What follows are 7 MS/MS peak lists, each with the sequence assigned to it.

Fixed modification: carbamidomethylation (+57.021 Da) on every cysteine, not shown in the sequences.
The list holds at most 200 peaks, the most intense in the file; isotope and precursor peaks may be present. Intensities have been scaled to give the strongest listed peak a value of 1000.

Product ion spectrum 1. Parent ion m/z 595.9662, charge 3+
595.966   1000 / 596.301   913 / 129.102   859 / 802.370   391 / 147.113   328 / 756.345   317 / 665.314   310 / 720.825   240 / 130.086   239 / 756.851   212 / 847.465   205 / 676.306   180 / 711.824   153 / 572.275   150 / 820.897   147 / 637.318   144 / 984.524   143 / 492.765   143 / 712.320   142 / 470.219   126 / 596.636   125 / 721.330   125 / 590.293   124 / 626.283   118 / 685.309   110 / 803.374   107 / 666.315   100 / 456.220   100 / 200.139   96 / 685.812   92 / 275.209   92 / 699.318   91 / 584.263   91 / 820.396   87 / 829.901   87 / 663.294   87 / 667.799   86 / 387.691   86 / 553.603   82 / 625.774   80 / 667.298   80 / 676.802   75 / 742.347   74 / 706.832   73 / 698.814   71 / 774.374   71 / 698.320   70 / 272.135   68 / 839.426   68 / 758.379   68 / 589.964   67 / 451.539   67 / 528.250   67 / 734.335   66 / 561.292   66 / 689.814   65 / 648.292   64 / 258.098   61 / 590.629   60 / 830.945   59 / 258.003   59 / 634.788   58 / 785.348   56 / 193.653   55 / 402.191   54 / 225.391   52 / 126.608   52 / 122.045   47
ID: RDQQHHHNNTTAAKK
Confidence in the match: 99%
Molecular formula: C72H116N30O24
Calculated monoisotopic mass: 1784.8779 Da
Bond coverage: 11 of 14
Source protein: Ankyrin repeat domain-containing protein 17 isoform X1 (LOC113496677, A0A7E5VUF2)
Measured neutral mass: 1784.877 Da
Annotation: 129.102 -> y1-H2O, 130.086 -> y1-NH3, 147.113 -> y1, 200.139 -> internal-AK, 272.135 -> b2, 275.209 -> y2, 470.219 -> b7++, 492.765 -> y9++, 528.250 -> b4, 561.292 -> y10++, 584.263 -> b9++, 589.964 -> parent-H2O+++, 590.293 -> parent-NH3+++, 590.629 -> parent-NH3+++ M+1, 595.966 -> parent+++, 596.301 -> parent+++ M+1, 596.636 -> parent+++ M+2, 625.774 -> b10-H2O++, 634.788 -> b10++, 637.318 -> a5, 648.292 -> b5-NH3, 665.314 -> b5, 666.315 -> b5 M+1, 676.306 -> b11-H2O++, 676.802 -> b11-H2O++ M+1, 685.309 -> b11++, 685.812 -> b11++ M+1, 711.824 -> b12-H2O++, 712.320 -> b12-H2O++ M+1, 720.825 -> b12++, 721.330 -> b12++ M+1, 756.345 -> b13++, 756.851 -> b13++ M+1, 774.374 -> a6, 785.348 -> b6-NH3, 802.370 -> b6, 803.374 -> b6 M+1, 820.396 -> b14++, 820.897 -> b14++ M+1, 847.465 -> y8, 984.524 -> y9

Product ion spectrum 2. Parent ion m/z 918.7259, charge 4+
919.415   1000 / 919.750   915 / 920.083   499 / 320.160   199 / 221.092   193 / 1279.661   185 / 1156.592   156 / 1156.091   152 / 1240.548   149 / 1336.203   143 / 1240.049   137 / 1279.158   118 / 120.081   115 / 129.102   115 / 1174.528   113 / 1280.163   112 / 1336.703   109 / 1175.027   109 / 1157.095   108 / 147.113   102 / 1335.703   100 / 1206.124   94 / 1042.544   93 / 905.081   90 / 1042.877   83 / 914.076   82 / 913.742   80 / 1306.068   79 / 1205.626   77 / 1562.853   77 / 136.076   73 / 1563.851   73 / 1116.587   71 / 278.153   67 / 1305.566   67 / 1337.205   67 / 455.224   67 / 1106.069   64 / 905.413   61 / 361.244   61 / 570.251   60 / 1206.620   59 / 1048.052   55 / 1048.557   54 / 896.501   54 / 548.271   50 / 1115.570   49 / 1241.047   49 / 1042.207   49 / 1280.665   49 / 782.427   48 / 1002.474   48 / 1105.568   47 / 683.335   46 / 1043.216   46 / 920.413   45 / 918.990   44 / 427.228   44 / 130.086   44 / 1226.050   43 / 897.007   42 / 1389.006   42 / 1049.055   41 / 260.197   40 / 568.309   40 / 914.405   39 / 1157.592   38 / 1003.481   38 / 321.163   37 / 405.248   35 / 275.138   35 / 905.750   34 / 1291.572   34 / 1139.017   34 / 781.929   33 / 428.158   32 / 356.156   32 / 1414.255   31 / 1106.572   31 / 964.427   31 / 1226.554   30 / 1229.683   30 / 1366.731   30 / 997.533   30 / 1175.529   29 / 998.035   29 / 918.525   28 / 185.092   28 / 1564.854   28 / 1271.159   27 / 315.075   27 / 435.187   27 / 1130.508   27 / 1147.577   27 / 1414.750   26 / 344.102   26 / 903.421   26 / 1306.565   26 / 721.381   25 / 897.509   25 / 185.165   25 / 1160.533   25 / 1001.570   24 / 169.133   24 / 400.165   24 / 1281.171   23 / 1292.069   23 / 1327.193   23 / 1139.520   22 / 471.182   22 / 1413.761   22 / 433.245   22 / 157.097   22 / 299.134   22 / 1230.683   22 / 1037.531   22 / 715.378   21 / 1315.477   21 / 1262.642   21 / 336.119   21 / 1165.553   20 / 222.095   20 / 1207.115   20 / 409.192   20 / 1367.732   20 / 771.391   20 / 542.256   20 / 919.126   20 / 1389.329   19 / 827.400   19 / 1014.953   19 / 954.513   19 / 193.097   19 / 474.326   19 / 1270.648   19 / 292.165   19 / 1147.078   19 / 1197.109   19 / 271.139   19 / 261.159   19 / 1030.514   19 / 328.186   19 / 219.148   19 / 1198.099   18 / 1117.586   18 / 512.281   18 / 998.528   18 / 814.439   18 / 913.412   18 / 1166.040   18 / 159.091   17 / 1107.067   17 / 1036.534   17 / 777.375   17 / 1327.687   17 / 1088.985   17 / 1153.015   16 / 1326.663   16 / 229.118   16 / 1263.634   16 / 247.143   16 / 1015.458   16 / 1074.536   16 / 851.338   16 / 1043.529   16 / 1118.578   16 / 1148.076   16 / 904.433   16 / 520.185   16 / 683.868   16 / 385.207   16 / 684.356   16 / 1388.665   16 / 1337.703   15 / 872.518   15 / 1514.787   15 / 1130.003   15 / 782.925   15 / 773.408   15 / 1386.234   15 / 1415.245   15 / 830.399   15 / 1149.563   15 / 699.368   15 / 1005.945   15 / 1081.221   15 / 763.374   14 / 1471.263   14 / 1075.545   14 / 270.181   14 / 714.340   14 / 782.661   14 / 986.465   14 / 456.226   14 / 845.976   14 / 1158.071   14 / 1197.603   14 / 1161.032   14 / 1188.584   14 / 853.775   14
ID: YGVIDPSNGVIFVTDTSDTKPVHIDENNGLITIK
Confidence in the match: 99%
Molecular formula: C163H259N41O55
Calculated monoisotopic mass: 3670.8730 Da
Bond coverage: 24 of 33
Source protein: Protein 4.1 homolog isoform X1 (LOC113494423, A0A7E5VJS5)
Measured neutral mass: 3670.874 Da
Annotation: 120.081 -> immonium F, 129.102 -> y1-H2O, 130.086 -> y1-NH3, 136.076 -> immonium Y, 147.113 -> y1, 157.097 -> internal-GV, 185.092 -> internal-PS, 193.097 -> a2, 219.148 -> internal-FV-CO, 221.092 -> b2, 222.095 -> b2 M+1, 229.118 -> internal-ID, 247.143 -> internal-FV, 260.197 -> y2, 261.159 -> internal-IF, 270.181 -> internal-GVI, 271.139 -> internal-NGV, 292.165 -> a3, 299.134 -> internal-PSN, 320.160 -> b3, 321.163 -> b3 M+1, 328.186 -> internal-VID, 356.156 -> internal-PSNG, 361.244 -> y3, 385.207 -> internal-GVID, 405.248 -> a4, 433.245 -> b4, 455.224 -> internal-PSNGV, 456.226 -> internal-PSNGV M+1, 474.326 -> y4, 548.271 -> b5, 568.309 -> internal-PSNGVI, 683.868 -> y12++, 714.340 -> b7-H2O, 781.929 -> y14++, 782.427 -> y14++ M+1, 782.925 -> y14++ M+2, 845.976 -> y15++, 872.518 -> y8, 896.501 -> y16++, 897.007 -> y16++ M+1, 897.509 -> y16++ M+2, 903.421 -> b9, 997.533 -> y18++, 998.035 -> y18++ M+1, 998.528 -> y18++ M+2, 1001.570 -> y9, 1042.207 -> y29+++, 1042.544 -> y29+++ M+1, 1042.877 -> y29+++ M+2, 1043.216 -> y29+++ M+3, 1048.052 -> y19++, 1048.557 -> y19++ M+1, 1049.055 -> y19++ M+2, 1105.568 -> y20++, 1106.069 -> y20++ M+1, 1106.572 -> y20++ M+2, 1107.067 -> y20++ M+3, 1115.570 -> b11, 1116.587 -> y10, 1117.586 -> y10 M+1, 1147.078 -> y21-H2O++, 1147.577 -> y21-H2O++ M+1, 1148.076 -> y21-H2O++ M+2, 1156.091 -> y21++, 1156.592 -> y21++ M+1, 1157.095 -> y21++ M+2, 1157.592 -> y21++ M+3, 1197.109 -> y22-NH3++, 1197.603 -> y22-NH3++ M+1, 1198.099 -> y22-NH3++ M+2, 1205.626 -> y22++, 1206.124 -> y22++ M+1, 1206.620 -> y22++ M+2, 1207.115 -> y22++ M+3, 1229.683 -> y11, 1230.683 -> y11 M+1, 1262.642 -> b12, 1263.634 -> b12 M+1, 1270.648 -> y23-NH3++, 1271.159 -> y23-NH3++ M+1, 1279.158 -> y23++, 1279.661 -> y23++ M+1, 1280.163 -> y23++ M+2, 1280.665 -> y23++ M+3, 1327.193 -> y24-NH3++, 1327.687 -> y24-NH3++ M+1, 1335.703 -> y24++, 1336.203 -> y24++ M+1, 1336.703 -> y24++ M+2, 1337.205 -> y24++ M+3, 1366.731 -> y12, 1367.732 -> y12 M+1, 1562.853 -> y14, 1563.851 -> y14 M+1, 1564.854 -> y14 M+2

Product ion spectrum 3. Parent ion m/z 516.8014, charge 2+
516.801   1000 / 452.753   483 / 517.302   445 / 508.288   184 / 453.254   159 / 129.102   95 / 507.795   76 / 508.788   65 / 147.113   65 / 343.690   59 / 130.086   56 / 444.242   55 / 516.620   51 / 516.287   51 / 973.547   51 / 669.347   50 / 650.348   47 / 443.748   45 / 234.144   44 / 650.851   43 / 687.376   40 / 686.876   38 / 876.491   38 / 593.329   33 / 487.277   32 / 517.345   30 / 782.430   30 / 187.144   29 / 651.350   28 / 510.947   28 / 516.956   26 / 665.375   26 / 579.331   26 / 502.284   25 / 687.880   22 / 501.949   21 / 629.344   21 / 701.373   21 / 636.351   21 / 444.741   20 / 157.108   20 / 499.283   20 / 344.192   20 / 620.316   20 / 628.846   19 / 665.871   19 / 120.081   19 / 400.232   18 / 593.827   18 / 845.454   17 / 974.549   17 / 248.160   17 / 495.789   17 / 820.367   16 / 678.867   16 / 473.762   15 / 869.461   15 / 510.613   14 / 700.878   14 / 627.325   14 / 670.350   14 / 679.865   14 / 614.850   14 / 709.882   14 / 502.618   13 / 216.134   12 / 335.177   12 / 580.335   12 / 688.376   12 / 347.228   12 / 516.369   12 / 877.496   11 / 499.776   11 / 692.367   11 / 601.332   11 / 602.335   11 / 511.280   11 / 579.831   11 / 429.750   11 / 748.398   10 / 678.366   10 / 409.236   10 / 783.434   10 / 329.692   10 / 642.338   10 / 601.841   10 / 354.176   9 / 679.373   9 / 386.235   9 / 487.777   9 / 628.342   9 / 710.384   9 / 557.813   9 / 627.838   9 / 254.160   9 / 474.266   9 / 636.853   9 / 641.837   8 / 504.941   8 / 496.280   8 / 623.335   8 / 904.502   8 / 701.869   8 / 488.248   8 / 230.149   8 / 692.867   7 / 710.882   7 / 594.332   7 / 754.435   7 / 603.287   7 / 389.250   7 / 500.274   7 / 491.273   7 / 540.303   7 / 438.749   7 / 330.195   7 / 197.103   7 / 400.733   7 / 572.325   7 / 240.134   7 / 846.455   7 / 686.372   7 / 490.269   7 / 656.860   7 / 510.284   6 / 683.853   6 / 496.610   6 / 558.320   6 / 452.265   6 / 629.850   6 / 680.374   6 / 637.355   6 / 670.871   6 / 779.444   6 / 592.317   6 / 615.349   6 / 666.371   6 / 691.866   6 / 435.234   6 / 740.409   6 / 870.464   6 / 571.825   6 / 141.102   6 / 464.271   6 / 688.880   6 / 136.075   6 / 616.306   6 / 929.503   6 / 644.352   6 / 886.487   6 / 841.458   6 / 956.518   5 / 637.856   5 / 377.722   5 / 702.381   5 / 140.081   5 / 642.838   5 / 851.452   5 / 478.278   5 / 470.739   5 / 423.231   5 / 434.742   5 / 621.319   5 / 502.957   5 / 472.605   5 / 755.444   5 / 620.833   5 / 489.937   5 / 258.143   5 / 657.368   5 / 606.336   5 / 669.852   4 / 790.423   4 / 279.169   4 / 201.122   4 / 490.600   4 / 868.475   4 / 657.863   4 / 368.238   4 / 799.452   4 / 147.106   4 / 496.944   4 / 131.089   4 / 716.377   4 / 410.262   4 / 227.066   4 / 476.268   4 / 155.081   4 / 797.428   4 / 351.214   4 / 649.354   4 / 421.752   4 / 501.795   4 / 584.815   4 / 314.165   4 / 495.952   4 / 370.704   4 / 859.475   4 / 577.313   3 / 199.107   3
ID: RPRFEISK
Confidence in the match: 99%
Molecular formula: C46H77N15O12
Calculated monoisotopic mass: 1031.5876 Da
Bond coverage: 7 of 7
Source protein: Small ribosomal subunit protein eS1 (LOC113498677, A0A7E5W2S7)
Measured neutral mass: 1031.588 Da
Annotation: 120.081 -> immonium F, 129.102 -> y1-H2O, 130.086 -> y1-NH3, 131.089 -> y1-NH3 M+1, 147.113 -> y1, 216.134 -> y2-H2O, 234.144 -> y2, 254.160 -> b2, 279.169 -> b4++, 335.177 -> b5-NH3++, 343.690 -> b5++, 344.192 -> b5++ M+1, 347.228 -> y3, 400.232 -> b6++, 400.733 -> b6++ M+1, 410.262 -> b3, 434.742 -> b7-H2O++, 435.234 -> b7-NH3++, 438.749 -> y7++, 443.748 -> b7++, 476.268 -> y4, 507.795 -> parent-H2O++, 508.288 -> parent-NH3++, 508.788 -> parent-NH3++ M+1, 516.801 -> parent++, 517.302 -> parent++ M+1, 540.303 -> b4-NH3, 623.335 -> y5, 669.347 -> b5-NH3, 670.350 -> b5-NH3 M+1, 686.372 -> b5, 779.444 -> y6, 782.430 -> b6-NH3, 783.434 -> b6-NH3 M+1, 799.452 -> b6, 868.475 -> b7-H2O, 869.461 -> b7-NH3, 870.464 -> b7-NH3 M+1, 876.491 -> y7, 877.496 -> y7 M+1, 886.487 -> b7

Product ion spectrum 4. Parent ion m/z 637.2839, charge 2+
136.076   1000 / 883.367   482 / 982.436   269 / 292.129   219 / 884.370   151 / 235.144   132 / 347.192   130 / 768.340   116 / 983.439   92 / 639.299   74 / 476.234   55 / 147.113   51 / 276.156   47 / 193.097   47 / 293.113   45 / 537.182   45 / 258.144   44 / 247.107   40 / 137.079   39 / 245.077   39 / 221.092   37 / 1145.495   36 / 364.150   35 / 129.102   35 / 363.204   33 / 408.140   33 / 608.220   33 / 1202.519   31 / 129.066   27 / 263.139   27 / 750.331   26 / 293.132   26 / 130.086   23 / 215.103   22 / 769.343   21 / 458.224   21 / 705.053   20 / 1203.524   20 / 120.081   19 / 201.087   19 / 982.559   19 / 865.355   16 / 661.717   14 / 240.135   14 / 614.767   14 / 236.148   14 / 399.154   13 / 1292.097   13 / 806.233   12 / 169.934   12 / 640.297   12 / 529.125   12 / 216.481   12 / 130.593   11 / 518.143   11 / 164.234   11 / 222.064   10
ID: AGYVDEYEAEK
Confidence in the match: 99%
Molecular formula: C56H80N12O22
Calculated monoisotopic mass: 1272.5510 Da
Bond coverage: 10 of 10
Source protein: SWI/SNF-related matrix-associated actin-dependent regulator of chromatin subfamily E member 1-like isoform X1 (LOC113500358, A0A7E5W8B8)
Measured neutral mass: 1272.553 Da
Annotation: 129.066 -> b2, 129.102 -> y1-H2O, 130.086 -> y1-NH3, 136.076 -> immonium Y, 137.079 -> immonium Y M+1, 147.113 -> y1, 193.097 -> internal-GY-CO, 201.087 -> internal-EA, 215.103 -> internal-VD, 221.092 -> internal-GY, 235.144 -> internal-YV-CO, 236.148 -> internal-YV-CO M+1, 245.077 -> internal-DE, 258.144 -> y2-H2O, 263.139 -> internal-YV, 276.156 -> y2, 292.129 -> b3, 293.113 -> internal-EY, 293.132 -> b3 M+1, 347.192 -> y3, 364.150 -> internal-YEA, 408.140 -> internal-DEY, 458.224 -> y4-H2O, 476.234 -> y4, 537.182 -> internal-DEYE, 639.299 -> y5, 640.297 -> y5 M+1, 750.331 -> y6-H2O, 768.340 -> y6, 769.343 -> y6 M+1, 865.355 -> y7-H2O, 883.367 -> y7, 884.370 -> y7 M+1, 982.436 -> y8, 983.439 -> y8 M+1, 1145.495 -> y9, 1202.519 -> y10, 1203.524 -> y10 M+1

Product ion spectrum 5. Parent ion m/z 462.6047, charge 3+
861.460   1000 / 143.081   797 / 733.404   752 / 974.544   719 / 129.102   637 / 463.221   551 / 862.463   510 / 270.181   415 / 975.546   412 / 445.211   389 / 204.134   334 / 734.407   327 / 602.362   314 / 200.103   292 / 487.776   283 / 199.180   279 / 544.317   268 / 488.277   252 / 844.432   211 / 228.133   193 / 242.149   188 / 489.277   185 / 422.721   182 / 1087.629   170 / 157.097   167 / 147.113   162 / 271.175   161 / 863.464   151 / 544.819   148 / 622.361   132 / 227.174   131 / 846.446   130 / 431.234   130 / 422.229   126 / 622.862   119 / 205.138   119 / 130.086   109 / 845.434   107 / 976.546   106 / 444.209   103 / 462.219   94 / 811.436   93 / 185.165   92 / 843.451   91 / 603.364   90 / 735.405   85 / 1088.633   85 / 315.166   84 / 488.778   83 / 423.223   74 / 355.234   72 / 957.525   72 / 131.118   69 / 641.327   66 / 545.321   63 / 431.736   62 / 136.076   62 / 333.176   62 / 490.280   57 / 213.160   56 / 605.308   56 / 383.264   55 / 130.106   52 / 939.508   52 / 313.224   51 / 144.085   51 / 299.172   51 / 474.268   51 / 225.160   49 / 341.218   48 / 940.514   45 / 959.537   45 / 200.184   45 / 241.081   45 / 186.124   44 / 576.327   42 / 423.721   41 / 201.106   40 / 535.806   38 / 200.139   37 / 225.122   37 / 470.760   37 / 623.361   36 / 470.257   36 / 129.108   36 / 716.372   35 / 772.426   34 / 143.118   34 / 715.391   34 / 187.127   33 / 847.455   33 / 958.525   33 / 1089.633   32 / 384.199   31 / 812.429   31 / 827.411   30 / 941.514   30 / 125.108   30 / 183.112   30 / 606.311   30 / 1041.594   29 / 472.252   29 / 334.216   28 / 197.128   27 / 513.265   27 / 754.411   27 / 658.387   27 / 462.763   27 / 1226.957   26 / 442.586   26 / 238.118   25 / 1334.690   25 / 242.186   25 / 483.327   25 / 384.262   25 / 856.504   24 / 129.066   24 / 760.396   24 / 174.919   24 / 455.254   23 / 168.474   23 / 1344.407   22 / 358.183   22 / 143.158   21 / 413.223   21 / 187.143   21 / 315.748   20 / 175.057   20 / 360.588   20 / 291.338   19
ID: AAGVILQMIREGK
Confidence in the match: 99%
Molecular formula: C60H108N18O17S
Calculated monoisotopic mass: 1384.7861 Da
Bond coverage: 10 of 12
Source protein: RuvB-like helicase (LOC113508933, A0A7E5X5W2)
Measured neutral mass: 1384.792 Da
Annotation: 129.066 -> internal-AG, 129.102 -> y1-H2O, 130.086 -> y1-NH3, 130.106 -> y1-H2O M+1, 143.081 -> b2, 144.085 -> b2 M+1, 147.113 -> y1, 157.097 -> internal-GV, 185.165 -> internal-VI-CO, 186.124 -> y2-H2O, 199.180 -> internal-IL-CO, 200.103 -> b3, 200.184 -> internal-IL-CO M+1, 201.106 -> b3 M+1, 204.134 -> y2, 205.138 -> y2 M+1, 213.160 -> internal-VI, 227.174 -> internal-IL, 228.133 -> internal-AGV, 242.149 -> internal-LQ, 270.181 -> internal-GVI, 271.175 -> a4, 299.172 -> b4, 315.166 -> y3-H2O, 333.176 -> y3, 341.218 -> internal-AGVI, 355.234 -> internal-ILQ, 383.264 -> internal-GVIL, 422.229 -> y7-H2O++, 422.721 -> y7-NH3++, 423.223 -> y7-NH3++ M+1, 423.721 -> y7-NH3++ M+2, 431.234 -> y7++, 431.736 -> y7++ M+1, 472.252 -> y4-NH3, 487.776 -> y8++, 488.277 -> y8++ M+1, 488.778 -> y8++ M+2, 535.806 -> y9-NH3++, 544.317 -> y9++, 544.819 -> y9++ M+1, 545.321 -> y9++ M+2, 602.362 -> y5, 603.364 -> y5 M+1, 622.361 -> y11++, 622.862 -> y11++ M+1, 623.361 -> y11++ M+2, 715.391 -> y6-H2O, 716.372 -> y6-NH3, 733.404 -> y6, 734.407 -> y6 M+1, 735.405 -> y6 M+2, 843.451 -> y7-H2O, 844.432 -> y7-NH3, 845.434 -> y7-NH3 M+1, 861.460 -> y7, 862.463 -> y7 M+1, 863.464 -> y7 M+2, 957.525 -> y8-NH3, 958.525 -> y8-NH3 M+1, 974.544 -> y8, 975.546 -> y8 M+1, 976.546 -> y8 M+2, 1087.629 -> y9, 1088.633 -> y9 M+1, 1089.633 -> y9 M+2

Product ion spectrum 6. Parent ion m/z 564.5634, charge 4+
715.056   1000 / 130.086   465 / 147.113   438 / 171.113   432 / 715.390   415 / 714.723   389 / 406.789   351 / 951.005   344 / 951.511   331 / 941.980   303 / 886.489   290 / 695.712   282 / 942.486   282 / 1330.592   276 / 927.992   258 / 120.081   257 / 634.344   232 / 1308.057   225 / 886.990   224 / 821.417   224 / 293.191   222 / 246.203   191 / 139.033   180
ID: IGAIEQSTRDEQDVRLALIK
Confidence in the match: 90%
Molecular formula: C96H167N29O33
Calculated monoisotopic mass: 2254.2281 Da
Bond coverage: 7 of 19
Source protein: Nucleoprotein TPR (LOC113495827, A0A7E5VQQ7)
Measured neutral mass: 2254.224 Da
Annotation: 130.086 -> y1-NH3, 147.113 -> y1, 171.113 -> b2, 406.789 -> y7++, 634.344 -> y16+++, 695.712 -> y18+++, 714.723 -> y19+++, 886.489 -> y15++, 886.990 -> y15++ M+1, 941.980 -> b17++, 942.486 -> b17++ M+1, 951.005 -> y16++, 951.511 -> y16++ M+1

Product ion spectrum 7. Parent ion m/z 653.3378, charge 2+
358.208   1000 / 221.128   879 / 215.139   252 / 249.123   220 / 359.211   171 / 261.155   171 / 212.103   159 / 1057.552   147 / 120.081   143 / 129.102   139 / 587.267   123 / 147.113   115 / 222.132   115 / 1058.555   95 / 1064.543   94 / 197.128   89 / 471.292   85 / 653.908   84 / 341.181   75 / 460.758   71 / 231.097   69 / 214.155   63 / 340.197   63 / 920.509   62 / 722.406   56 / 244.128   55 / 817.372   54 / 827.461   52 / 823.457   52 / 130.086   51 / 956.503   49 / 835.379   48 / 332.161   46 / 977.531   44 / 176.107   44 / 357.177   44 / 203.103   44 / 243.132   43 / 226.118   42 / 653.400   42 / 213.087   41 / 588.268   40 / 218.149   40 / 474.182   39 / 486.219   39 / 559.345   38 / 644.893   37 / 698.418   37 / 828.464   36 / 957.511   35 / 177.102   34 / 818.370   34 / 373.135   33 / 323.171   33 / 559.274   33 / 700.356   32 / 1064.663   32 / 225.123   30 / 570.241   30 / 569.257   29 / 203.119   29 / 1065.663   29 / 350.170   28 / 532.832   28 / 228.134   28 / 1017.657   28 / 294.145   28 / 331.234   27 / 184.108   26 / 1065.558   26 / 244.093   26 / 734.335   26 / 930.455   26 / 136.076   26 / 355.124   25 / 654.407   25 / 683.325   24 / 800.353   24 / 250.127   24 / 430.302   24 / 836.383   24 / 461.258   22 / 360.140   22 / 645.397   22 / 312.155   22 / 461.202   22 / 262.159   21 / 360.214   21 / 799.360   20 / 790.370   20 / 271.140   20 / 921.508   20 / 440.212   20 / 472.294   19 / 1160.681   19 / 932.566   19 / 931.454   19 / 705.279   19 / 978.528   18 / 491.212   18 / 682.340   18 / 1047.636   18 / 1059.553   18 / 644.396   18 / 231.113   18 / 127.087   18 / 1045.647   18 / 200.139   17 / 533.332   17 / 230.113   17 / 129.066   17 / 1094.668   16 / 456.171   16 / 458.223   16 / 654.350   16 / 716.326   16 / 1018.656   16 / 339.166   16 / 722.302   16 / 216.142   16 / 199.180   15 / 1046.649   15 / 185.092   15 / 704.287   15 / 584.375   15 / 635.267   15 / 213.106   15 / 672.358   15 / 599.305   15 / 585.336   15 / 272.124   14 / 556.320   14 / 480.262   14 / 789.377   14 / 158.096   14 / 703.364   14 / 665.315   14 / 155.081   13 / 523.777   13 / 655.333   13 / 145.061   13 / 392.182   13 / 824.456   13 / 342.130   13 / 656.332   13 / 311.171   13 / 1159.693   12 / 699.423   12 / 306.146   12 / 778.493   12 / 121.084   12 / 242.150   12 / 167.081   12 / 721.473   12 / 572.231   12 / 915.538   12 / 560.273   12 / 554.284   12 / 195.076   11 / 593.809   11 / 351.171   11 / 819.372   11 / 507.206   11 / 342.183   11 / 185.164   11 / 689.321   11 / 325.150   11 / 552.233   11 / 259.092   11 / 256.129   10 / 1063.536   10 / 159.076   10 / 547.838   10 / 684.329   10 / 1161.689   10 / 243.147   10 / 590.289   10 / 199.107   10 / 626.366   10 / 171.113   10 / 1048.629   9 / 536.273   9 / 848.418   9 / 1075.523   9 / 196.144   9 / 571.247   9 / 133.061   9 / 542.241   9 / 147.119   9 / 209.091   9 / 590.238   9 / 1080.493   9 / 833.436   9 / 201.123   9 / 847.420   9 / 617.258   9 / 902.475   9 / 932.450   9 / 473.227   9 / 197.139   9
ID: TFTEENLIPNK
Confidence in the match: 99%
Molecular formula: C58H92N14O20
Calculated monoisotopic mass: 1304.6612 Da
Bond coverage: 9 of 10
Source protein: Biorientation of chromosomes in cell division protein 1-like 1 isoform X1 (LOC113494958, A0A7E5VM79)
Measured neutral mass: 1304.661 Da
Annotation: 120.081 -> immonium F, 121.084 -> immonium F M+1, 129.102 -> y1-H2O, 130.086 -> y1-NH3, 147.113 -> y1, 184.108 -> internal-PN-CO, 200.139 -> internal-NL-CO, 203.103 -> internal-TE-CO, 212.103 -> internal-PN, 213.087 -> internal-TE-H2O, 213.106 -> internal-PN M+1, 221.128 -> a2, 222.132 -> a2 M+1, 228.134 -> internal-NL, 231.097 -> internal-TE, 231.113 -> b2-H2O, 243.147 -> y2-H2O, 244.093 -> internal-EN, 244.128 -> y2-NH3, 249.123 -> b2, 250.127 -> b2 M+1, 259.092 -> internal-EE, 261.155 -> y2, 262.159 -> y2 M+1, 332.161 -> b3-H2O, 339.166 -> internal-ENL-H2O, 340.197 -> y3-H2O, 341.181 -> y3-NH3, 342.130 -> internal-TEE-H2O, 342.183 -> y3-NH3 M+1, 350.170 -> b3, 351.171 -> b3 M+1, 355.124 -> internal-EEN-H2O, 357.177 -> internal-ENL, 358.208 -> y3, 359.211 -> y3 M+1, 360.140 -> internal-TEE, 360.214 -> y3 M+2, 373.135 -> internal-EEN, 461.202 -> b4-H2O, 471.292 -> y4, 472.294 -> y4 M+1, 474.182 -> internal-TEEN, 486.219 -> internal-EENL, 507.206 -> internal-FTEE, 584.375 -> y5, 593.809 -> y10-H2O++, 698.418 -> y6, 699.423 -> y6 M+1, 704.287 -> b6-H2O, 705.279 -> b6-NH3, 722.302 -> b6, 817.372 -> b7-H2O, 818.370 -> b7-H2O M+1, 819.372 -> b7-H2O M+2, 827.461 -> y7, 828.464 -> y7 M+1, 835.379 -> b7, 836.383 -> b7 M+1, 930.455 -> b8-H2O, 931.454 -> b8-H2O M+1, 932.450 -> b8-H2O M+2, 956.503 -> y8, 957.511 -> y8 M+1, 1057.552 -> y9, 1058.555 -> y9 M+1, 1059.553 -> y9 M+2

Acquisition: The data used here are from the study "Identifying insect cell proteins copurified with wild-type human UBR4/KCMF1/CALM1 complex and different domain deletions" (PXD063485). Taxonomy: Trichoplusia ni. Recorded for this sample: strain: High Five cells; material: purified recombinant human UBR4/KCMF1/CALM1 complex with copurified insect proteins; extract: HisTrap affinity and size-exclusion purification. The proteins underwent trypsin digestion. Recorded with HCD fragmentation (instrument: Orbitrap Exploris 480).